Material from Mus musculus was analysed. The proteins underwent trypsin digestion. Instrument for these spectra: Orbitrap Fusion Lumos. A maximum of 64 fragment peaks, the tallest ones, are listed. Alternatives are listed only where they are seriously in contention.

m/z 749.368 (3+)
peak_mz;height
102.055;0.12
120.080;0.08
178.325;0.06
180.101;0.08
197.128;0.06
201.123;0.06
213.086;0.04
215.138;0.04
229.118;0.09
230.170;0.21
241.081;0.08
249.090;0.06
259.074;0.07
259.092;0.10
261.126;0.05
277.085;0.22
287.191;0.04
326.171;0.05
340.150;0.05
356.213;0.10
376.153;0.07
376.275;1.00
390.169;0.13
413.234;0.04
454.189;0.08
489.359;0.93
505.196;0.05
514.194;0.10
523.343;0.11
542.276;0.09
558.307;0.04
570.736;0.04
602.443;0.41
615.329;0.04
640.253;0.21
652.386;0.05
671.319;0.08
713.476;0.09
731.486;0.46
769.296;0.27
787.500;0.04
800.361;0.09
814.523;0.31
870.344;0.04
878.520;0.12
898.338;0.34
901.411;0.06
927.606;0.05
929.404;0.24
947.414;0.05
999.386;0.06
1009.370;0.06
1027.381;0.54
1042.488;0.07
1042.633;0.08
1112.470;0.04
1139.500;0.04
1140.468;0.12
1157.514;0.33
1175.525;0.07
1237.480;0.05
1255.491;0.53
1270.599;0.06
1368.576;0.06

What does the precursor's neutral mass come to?
A neutral mass of 2245.082 Da follows from (m/z − 1.00728) × 3.

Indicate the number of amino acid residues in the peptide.
15 residues long.

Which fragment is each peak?
102.055 Imm-E
201.123 internal ID-CO
229.118 internal ID
230.170 intact tag
241.081 internal EE-H2O
249.090 internal M(ox)E-CO
259.074 internal M(ox)E-H2O
259.092 internal EE
261.126 internal IM(ox)
277.085 internal M(ox)E
287.191 b1
356.213 b2-H3PO4
376.153 internal DIM(ox)
376.275 y1
390.169 internal IM(ox)E
413.234 b3-H3PO4
454.189 b2
489.359 y2
505.196 internal DIM(ox)E
542.276 b4-H3PO4
602.443 y3
640.253 b4
671.319 b5-H3PO4
713.476 y4-H2O
731.486 y4
769.296 b5
800.361 b6-H3PO4
814.523 y5-CH4SO
870.344 a6
878.520 y5
898.338 b6
927.606 y6-CH4SO
929.404 b7-H3PO4
999.386 a7
1009.370 b7-H2O
1027.381 b7
1042.488 b8-H3PO4
1042.633 y7-CH4SO
1112.470 a8
1140.468 b8
1157.514 b9-H3PO4
1237.480 b9-H2O
1255.491 b9
1270.599 b10-H3PO4
1368.576 b10

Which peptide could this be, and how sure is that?
(tmt)-GS(ph)GEEEEIDIM(ox)ELLK(tmt)
Probability: 99%

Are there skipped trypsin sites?
Zero missed sites.

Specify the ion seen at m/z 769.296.
m/z 769.296 corresponds to b5, i.e. the first 5 residues (GSGEE), charge 1+.

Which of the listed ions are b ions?
b1, b2, b4, b5, b6, b7, b8, b9 and b10.

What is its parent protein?
Titin (Ttn, A2ASS6), residues 9458 to 9472.